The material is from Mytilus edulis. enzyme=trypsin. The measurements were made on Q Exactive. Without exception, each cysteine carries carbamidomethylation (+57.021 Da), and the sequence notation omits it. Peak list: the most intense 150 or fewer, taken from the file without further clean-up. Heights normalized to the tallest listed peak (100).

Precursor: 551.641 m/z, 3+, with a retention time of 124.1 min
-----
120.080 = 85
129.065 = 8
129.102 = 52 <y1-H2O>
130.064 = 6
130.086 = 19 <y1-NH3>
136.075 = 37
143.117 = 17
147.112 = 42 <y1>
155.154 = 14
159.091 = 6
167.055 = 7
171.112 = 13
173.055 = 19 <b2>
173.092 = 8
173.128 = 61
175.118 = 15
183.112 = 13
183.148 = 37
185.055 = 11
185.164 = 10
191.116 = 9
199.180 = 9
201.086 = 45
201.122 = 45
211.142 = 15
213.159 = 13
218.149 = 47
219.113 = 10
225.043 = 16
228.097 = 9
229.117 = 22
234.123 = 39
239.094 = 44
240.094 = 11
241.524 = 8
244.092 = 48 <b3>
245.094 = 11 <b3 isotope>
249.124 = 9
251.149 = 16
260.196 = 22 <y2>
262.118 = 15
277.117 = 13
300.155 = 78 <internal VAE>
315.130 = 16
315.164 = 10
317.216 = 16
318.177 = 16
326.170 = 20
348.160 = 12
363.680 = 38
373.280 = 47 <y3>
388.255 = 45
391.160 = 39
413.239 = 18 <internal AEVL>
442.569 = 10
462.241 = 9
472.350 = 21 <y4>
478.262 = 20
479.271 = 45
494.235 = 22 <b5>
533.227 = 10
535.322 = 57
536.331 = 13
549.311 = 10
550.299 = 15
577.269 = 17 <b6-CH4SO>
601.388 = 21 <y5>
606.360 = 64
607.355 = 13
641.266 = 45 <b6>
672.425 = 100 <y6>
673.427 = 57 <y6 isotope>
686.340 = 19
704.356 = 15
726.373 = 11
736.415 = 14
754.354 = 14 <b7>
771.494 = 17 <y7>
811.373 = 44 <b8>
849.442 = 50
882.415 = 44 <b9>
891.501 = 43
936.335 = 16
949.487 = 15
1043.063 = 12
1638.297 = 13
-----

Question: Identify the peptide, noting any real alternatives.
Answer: DGALHM[+15.9949]IGAVAEVLLK
Match confidence: very high
Also possible: none close
Probable co-eluting peptide: TVNFELVNEAFAVAK, charge 3, m/z 551.30; its peaks: b2 201.122, y2 218.149, b3 315.164, y3 317.216, y4 388.255, y5 535.322, y6 606.360, b6 704.356, y8 849.442